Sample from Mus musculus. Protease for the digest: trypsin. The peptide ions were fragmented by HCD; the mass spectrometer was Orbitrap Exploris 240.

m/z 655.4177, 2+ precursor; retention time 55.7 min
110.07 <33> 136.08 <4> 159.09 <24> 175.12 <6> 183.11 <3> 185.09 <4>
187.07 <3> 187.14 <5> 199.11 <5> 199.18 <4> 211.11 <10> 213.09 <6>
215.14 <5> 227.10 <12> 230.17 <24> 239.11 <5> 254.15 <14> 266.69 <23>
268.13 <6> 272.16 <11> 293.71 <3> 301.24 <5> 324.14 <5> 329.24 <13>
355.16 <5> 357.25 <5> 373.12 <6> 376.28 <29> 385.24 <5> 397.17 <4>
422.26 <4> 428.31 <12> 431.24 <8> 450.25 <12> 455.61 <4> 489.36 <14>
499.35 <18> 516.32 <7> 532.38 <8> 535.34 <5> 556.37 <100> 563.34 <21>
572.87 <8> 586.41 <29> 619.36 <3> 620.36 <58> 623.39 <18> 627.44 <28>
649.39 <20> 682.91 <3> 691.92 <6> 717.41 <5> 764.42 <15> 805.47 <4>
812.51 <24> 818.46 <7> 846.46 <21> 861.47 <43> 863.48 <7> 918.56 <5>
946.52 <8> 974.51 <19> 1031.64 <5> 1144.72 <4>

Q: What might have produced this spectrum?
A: LSALLPEPLK[TMT6plex] (prob. 99%)

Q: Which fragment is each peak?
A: {"b2-H2O+": 183.11, "intact tag": 230.17, "b3-H2O+": 254.15, "b3+": 272.16, "a4+": 357.25, "y1+": 376.28, "b4+": 385.24, "y2+": 489.36, "y3+": 586.41, "y5+": 812.51}